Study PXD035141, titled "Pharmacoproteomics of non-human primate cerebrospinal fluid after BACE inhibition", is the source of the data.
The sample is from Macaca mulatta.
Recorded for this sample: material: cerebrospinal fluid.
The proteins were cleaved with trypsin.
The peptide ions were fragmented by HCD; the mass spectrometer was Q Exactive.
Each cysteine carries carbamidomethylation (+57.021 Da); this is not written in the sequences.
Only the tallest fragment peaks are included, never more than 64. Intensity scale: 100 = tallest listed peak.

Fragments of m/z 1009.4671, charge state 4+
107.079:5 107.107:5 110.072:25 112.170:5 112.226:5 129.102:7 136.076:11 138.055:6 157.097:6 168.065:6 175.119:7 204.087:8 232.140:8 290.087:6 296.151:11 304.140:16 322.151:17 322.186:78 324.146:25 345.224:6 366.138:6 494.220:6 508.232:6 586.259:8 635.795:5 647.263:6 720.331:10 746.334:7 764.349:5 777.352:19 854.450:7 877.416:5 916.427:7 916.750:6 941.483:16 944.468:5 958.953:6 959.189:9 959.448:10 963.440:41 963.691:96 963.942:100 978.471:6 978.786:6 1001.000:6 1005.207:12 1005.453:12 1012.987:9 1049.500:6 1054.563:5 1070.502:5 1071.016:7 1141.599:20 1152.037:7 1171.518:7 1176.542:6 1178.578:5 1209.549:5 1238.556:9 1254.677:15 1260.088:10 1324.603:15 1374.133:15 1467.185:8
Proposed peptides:
* SPHWGSTYSVSVVETDYDHYALLYSQGSKGPGEDFR, probability 0.90
Calculated monoisotopic mass: 4033.8395 Da | Mass error: -0.0 ppm | Intensity explained: 74% | Source protein: Prostaglandin-H2 D-isomerase (PTGDS, F7EEW0) | Residues: 109-144 | Species: Macaca mulatta | Order taken from the database: S1-P2, G5-V10, S11-V12, Y20-Q26, G27-K29, P31-D34
Explained peaks:
| m/z | ion |
|---|---|
| 963.942 | y34⁴⁺+2i |
| 963.691 | y34⁴⁺+i |
| 322.186 | y2 |
| 963.440 | y34⁴⁺ |
| 324.146 | internal HW |
| 110.072 | immonium H |
| 777.352 | y7 |
| 322.151 | b3 |
| 304.140 | b3-H2O |
| 1374.133 | y24²⁺ |
| 1324.603 | y23²⁺ |
| 1005.453 | precursor-NH3⁴⁺+i |
| 1005.207 | precursor-NH3⁴⁺ |
| 136.076 | immonium Y |
| 296.151 | internal HW-CO |
| 1260.088 | y22²⁺ |
| 720.331 | y6 |
| 1238.556 | b34³⁺ |
| 1012.987 | y18²⁺ |
| 586.259 | b11-H2O²⁺ |
| 1467.185 | y26²⁺ |
| 1171.518 | b11-H2O |
| 916.427 | y24³⁺ |
| 1152.037 | y20²⁺ |
| 175.119 | y1 |
| 508.232 | b4 |
| 1176.542 | y32³⁺ |
| 978.471 | y26³⁺ |
| 1049.500 | y10 |
| 157.097 | a2 |
| 944.468 | y17²⁺ |
| 1209.549 | y21²⁺ |
| 635.795 | b12-H2O²⁺ |
| 1070.502 | y19²⁺ |